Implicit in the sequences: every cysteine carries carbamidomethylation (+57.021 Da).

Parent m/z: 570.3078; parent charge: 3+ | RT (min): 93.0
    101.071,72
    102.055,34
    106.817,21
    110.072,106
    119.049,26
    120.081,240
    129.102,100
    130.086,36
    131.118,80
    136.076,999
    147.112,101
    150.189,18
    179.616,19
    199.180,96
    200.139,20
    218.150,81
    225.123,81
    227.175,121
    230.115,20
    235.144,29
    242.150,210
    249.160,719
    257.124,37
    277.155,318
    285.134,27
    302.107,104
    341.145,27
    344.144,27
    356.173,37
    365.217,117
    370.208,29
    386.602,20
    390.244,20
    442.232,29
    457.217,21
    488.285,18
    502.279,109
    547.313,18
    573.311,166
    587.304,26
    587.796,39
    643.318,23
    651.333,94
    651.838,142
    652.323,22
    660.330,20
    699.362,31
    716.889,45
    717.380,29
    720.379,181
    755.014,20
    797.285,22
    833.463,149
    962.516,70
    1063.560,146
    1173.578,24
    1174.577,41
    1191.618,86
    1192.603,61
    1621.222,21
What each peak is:
ion	m/z
y1+	147.112
y2+	218.150
y3+	365.217
y4+	502.279
y5+	573.311
y6+	720.379
y7+	833.463
y8+	962.516
y9+	1063.560
y10+	1191.618
y11++	660.330
y12++	716.889
b2+	277.155
b3+	390.244
y1-H2O+	129.102
y1-NH3+	130.086
y2-H2O+	200.139
y10-NH3+	1174.577
y10-H2O++	587.304
y10-NH3++	587.796
y11-H2O++	651.333
y11-NH3++	651.838
a2+	249.160
int(LL-CO)	199.180
int(LL)	227.175
int(QT)	230.115
int(LQ)	242.150
int(QQ)	257.124
int(HF)	285.134
int(FAH)	356.173
int(LQQ)	370.208
Imm-Q	101.071
Imm-E	102.055
Imm-H	110.072
Imm-F	120.081
Imm-Y	136.076
Best match: YLLQQTELFAHFAK (high, 99%)
Elemental formula: C82H121N19O21 | Monoisotopic mass: 1707.8984 Da | Matched intensity: 86% | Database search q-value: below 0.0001 | Neutral mass: 1707.902 Da | Stretches of unproven order: Y1-L2

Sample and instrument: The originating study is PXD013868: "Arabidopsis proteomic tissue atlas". The sample derives from Arabidopsis thaliana. Recorded for this sample: strain: Columbia-0; genotype: wild type. The proteins were cleaved with trypsin. The measurements used Q Exactive HF as the mass spectrometer and HCD for fragmentation.